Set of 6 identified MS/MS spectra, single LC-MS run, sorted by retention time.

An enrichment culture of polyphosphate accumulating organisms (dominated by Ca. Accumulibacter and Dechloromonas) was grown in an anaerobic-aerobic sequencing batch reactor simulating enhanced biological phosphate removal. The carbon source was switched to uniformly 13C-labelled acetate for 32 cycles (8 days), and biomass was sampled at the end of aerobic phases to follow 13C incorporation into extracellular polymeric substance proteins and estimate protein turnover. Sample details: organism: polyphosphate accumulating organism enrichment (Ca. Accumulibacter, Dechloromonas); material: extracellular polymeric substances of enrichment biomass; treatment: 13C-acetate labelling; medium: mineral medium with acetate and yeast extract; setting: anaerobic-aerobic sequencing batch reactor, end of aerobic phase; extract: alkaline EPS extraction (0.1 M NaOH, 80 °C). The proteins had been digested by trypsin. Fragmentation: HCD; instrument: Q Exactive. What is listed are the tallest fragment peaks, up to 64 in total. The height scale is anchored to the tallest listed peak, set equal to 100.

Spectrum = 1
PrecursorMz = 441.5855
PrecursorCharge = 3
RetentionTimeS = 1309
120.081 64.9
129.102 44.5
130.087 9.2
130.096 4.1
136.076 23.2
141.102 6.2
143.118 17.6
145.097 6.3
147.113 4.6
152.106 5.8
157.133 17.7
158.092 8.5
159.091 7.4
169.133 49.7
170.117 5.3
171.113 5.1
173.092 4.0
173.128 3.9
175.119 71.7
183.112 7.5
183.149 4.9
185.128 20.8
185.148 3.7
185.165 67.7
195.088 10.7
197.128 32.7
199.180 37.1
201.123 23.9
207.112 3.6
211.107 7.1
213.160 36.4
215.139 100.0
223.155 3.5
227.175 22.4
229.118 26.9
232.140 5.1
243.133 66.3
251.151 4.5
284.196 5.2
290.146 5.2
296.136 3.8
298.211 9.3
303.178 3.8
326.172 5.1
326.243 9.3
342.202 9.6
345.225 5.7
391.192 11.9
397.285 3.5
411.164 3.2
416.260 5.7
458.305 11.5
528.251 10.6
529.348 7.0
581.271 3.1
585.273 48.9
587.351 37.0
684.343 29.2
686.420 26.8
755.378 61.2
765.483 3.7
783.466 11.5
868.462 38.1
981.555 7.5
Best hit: LEVILAVGHTDR
Chance of being right: 0.99
Also possible: none close
Molecular formula: C58H99N17O18
Order not shown by the fragments: L1-E2
Ion assignments: 158.09 y1-17, 175.12 y1, 215.14 a2, 243.13 b2, 284.20 int. LAV, 290.15 y2, 296.14 int. GHT, 298.21 int. ILA, 326.24 int. VIL, 342.20 b3, 391.19 y3, 411.16 int. GHTD, 528.25 y4, 585.27 y5, 684.34 y6, 755.38 y7, 868.46 y8, 981.56 y9

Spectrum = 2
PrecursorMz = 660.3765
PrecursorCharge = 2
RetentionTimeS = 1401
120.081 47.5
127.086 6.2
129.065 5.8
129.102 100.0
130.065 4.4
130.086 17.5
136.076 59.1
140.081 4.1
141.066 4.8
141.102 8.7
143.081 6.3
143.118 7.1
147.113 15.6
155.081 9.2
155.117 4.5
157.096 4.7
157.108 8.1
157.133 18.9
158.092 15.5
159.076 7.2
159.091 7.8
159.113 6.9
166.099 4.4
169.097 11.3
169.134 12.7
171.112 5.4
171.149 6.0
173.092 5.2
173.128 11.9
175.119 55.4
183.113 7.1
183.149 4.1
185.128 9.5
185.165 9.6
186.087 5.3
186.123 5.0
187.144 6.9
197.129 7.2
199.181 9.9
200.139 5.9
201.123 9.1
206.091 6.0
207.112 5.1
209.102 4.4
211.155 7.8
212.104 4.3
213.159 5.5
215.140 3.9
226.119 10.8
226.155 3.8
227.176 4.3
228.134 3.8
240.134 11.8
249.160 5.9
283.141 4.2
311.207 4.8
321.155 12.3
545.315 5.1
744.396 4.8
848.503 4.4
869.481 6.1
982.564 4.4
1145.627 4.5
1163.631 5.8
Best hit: RVSEINLGLYR
Chance of being right: 0.99
Also possible: none close
Molecular formula: C58H98N18O17
Order not shown by the fragments: V2-E4, I5-G8
Ion assignments: 136.08 immonium Y, 157.11 y1-18, 158.09 y1-17, 175.12 y1, 321.16 y2-17, 848.50 y7, 869.48 b8, 982.56 b9, 1145.63 b10, 1163.63 y10

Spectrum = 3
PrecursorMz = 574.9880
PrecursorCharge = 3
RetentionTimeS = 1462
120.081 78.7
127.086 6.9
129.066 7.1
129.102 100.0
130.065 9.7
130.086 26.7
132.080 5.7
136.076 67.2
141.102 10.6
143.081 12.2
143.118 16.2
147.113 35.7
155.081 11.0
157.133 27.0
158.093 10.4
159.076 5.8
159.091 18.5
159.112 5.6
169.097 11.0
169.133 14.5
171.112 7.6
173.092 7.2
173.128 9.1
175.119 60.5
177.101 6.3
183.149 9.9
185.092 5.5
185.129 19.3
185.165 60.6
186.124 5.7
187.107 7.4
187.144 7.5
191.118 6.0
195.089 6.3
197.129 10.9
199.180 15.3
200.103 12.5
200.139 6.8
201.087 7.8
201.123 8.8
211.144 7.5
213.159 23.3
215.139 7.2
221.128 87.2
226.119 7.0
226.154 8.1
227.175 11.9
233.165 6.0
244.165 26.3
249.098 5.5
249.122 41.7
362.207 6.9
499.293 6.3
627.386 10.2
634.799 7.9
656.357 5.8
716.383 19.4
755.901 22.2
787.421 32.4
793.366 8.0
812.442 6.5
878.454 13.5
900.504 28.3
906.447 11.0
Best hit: VLAQAQDDRVPLLER
Chance of being right: 0.90
Also possible: none close
Molecular formula: C74H127N23O24
Order not shown by the fragments: A3-Q4, A5-D7, D8-V10, P11-E14
Ion assignments: 158.09 y1-17, 175.12 y1, 185.17 a2, 213.16 b2, 499.29 y8^2+, 627.39 y5, 656.36 y11^2+, 755.90 y13^2+, 812.44 y14^2+

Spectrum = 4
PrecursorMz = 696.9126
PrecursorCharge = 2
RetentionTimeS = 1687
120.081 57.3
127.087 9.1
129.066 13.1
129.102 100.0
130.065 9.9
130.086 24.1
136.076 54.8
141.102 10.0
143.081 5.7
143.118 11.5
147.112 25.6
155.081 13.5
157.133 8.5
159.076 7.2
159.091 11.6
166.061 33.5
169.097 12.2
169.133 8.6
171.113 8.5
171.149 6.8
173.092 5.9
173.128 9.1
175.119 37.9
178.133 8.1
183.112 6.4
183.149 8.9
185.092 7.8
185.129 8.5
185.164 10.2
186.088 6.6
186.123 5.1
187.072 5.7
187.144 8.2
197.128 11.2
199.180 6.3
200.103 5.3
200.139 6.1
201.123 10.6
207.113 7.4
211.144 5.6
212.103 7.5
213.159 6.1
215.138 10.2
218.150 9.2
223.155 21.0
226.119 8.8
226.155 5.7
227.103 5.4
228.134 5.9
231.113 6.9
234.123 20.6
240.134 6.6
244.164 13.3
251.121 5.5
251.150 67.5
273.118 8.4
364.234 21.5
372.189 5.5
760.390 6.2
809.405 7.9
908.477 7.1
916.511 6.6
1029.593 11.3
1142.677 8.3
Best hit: IHIINLEQTLAK
Chance of being right: 0.90
Also possible: none close
Molecular formula: C63H109N17O18
Order not shown by the fragments: I1-H2, N5-L10
Ion assignments: 129.10 y1-18, 130.09 y1-17, 147.11 y1, 200.14 y2-18, 201.12 y2-17, 218.15 y2, 223.16 a2, 251.15 b2, 364.23 b3, 916.51 y8, 1029.59 y9, 1142.68 y10

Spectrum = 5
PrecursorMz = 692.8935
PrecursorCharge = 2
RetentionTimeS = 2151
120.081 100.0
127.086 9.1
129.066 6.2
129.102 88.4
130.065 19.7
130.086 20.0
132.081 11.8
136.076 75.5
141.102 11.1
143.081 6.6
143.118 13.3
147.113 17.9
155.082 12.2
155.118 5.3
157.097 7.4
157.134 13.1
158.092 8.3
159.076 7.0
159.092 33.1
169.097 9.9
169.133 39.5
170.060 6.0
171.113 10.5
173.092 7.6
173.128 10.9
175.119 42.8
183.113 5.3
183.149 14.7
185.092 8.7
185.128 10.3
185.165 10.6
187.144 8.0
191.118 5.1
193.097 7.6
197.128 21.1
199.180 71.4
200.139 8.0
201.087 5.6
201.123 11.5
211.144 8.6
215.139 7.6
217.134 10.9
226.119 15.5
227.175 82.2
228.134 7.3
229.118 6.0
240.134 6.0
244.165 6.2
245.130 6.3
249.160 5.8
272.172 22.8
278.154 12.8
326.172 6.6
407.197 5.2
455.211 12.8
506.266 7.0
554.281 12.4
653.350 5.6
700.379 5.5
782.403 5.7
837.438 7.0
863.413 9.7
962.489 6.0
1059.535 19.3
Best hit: ILVPVEEVVEMK
Chance of being right: 0.99
Also possible: none close
Molecular formula: C63H109N13O19S
Order not shown by the fragments: E6-V8
Ion assignments: 129.10 y1-18, 130.09 y1-17, 147.11 y1, 199.18 a2, 227.18 b2, 278.15 y2, 326.17 int. PVE, 407.20 y3, 455.21 int. PVEE, 506.27 y4, 554.28 int. PVEEV, 653.35 int. PVEEVV, 863.41 y7, 962.49 y8, 1059.54 y9

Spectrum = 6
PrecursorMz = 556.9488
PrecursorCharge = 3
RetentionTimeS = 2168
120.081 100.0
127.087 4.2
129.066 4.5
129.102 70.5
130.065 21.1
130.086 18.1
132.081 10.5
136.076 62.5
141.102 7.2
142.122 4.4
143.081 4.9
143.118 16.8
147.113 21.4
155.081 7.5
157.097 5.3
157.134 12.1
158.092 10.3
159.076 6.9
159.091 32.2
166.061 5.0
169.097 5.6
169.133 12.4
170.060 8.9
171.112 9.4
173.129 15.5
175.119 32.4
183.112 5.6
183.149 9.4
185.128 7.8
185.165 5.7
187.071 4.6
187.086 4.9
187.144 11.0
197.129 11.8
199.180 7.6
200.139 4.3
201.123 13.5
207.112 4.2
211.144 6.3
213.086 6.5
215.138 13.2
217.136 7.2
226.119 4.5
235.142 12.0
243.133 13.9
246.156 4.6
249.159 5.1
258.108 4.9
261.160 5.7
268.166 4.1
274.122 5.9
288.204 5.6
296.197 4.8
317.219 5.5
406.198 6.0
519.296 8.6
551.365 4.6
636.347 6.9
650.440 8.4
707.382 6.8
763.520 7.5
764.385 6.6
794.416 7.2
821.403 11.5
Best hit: LEYVETLGGGMMAAVK
Chance of being right: 0.90
Also possible: none close
Molecular formula: C73H121N17O23S2
Order not shown by the fragments: L1-E2, V4-L7, G9-M11, M12-A13, A14-V15
Ion assignments: 129.10 y1-18, 130.09 y1-17, 136.08 immonium Y, 147.11 y1, 215.14 a2, 243.13 b2, 274.12 int. MAA, 317.22 y3, 406.20 b3, 519.30 y5, 764.39 y8, 821.40 y9